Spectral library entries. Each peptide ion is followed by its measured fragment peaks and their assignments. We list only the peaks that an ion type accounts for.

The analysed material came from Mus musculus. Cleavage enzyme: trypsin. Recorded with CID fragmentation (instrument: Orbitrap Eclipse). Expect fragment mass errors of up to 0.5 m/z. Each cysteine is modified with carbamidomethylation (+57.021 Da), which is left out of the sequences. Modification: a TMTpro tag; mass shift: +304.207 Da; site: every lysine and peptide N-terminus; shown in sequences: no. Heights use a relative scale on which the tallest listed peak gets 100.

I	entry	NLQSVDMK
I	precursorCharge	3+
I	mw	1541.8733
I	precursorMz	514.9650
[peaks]
Mz:414.8; int:100.0; annotation:b_5-H2O++
Mz:697.6; int:76.1; annotation:y_3+
Mz:481.4; int:74.8; annotation:b_6++
Mz:451.4; int:69.3; annotation:y_1+
Mz:423.9; int:43.3; annotation:b_5++
Mz:546.9; int:37.5; annotation:b_7++
Mz:582.5; int:37.4; annotation:y_2+
Mz:961.6; int:21.5; annotation:b_6+
Mz:660.4; int:21.2; annotation:b_3+
Mz:374.3; int:18.5; annotation:b_4++
Mz:365.4; int:16.5; annotation:b_4-H2O++
Mz:729.5; int:14.3; annotation:b_4-H2O+
Mz:442.4; int:11.0; annotation:y_5++
Mz:452.4; int:10.8; annotation:y_1+ 13C
Mz:747.5; int:10.7; annotation:b_4+
Mz:679.5; int:8.5; annotation:y_3-H2O+
Mz:433.4; int:8.4; annotation:y_1-H2O+ or y_5-H2O++
Mz:398.8; int:7.5; annotation:y_4++
Mz:962.6; int:6.2; annotation:b_6+ 13C
Mz:661.6; int:4.2; annotation:b_3+ 13C
Mz:506.4; int:3.5; annotation:y_6++
Mz:796.5; int:3.0; annotation:y_4+
END
Match probability: 99%